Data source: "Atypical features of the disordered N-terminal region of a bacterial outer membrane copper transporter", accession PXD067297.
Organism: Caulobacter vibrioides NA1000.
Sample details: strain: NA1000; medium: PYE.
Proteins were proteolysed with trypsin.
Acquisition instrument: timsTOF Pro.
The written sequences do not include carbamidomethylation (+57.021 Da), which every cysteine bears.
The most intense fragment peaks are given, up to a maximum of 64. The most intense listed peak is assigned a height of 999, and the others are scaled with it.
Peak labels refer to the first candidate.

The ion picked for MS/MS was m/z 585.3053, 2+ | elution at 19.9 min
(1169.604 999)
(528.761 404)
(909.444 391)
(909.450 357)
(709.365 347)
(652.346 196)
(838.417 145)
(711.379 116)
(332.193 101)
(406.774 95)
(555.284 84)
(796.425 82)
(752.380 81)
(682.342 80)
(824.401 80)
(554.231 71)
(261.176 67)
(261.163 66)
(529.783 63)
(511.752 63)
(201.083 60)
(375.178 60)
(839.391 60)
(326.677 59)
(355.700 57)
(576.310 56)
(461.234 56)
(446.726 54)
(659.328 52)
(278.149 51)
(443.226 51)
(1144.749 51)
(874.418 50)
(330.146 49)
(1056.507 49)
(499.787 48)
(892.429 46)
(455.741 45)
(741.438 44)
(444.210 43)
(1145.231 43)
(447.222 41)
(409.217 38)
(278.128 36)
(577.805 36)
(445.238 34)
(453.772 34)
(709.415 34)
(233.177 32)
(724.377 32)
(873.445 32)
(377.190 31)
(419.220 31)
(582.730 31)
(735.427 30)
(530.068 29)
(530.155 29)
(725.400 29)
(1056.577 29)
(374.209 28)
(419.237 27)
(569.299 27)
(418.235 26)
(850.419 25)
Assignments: 528.761 y10²⁺ | 909.450 y9 | 709.365 y7 | 652.346 y6 | 838.417 y8 | 332.193 b3 | 555.284 y5 | 752.380 b7 | 261.163 b2 | 326.677 y6²⁺ | 576.310 precursor-H2O²⁺ | 461.234 b4 | 278.149 y5²⁺ | 443.226 b4-H2O | 1056.507 y10 | 892.429 y9-NH3 | 377.190 int. PHAA | 418.235 y4
First choice: LFAEGPHAATR [very strong, 99%]
PTMs: none | Elemental formula: C52H80N16O15 | Explained intensity: 39% | Cleavages seen: 7 of 10 | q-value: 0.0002 | Protein's organism: Caulobacter vibrioides | Residues whose order the peaks leave open: A8-R11